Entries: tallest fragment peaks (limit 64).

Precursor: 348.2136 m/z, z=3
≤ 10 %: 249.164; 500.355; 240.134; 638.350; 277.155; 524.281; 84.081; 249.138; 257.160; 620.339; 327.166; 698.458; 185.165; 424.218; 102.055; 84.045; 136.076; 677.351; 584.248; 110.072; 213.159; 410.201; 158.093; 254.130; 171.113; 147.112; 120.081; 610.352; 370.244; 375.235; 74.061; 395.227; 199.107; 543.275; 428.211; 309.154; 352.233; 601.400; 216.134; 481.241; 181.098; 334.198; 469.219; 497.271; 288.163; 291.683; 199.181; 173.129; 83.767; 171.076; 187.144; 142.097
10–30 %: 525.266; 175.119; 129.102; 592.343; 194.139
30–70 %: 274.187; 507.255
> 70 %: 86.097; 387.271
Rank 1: ESKPTILVR - firm, 99%
Mods: none; Theoretical neutral mass: 1041.6182 Da; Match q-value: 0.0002
Interpreted peaks:
175.119	y1
274.187	y2
387.271	y3
194.139	y3++
500.355	y4
601.400	y5
698.458	y6
543.275	b5
158.093	y1-NH3
257.160	y2-NH3
370.244	y3-NH3
327.166	b3-H2O
424.218	b4-H2O
525.266	b5-H2O
638.350	b6-H2O
102.055	a1
171.113	int PT-CO
181.098	int PT-H2O
185.165	int LV-CO
199.107	int PT
213.159	int LV
216.134	int SK
74.061	immonium T
84.045	immonium E-H2O
84.081	immonium K-NH3
86.097	immonium L/I

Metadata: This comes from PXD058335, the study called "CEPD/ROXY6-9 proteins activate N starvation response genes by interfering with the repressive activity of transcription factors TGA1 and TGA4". The sample was prepared from Arabidopsis thaliana. Digest: trypsin. Mass spectrometer used: Q Exactive HF. Note that fragments of known charge are reported as if singly charged.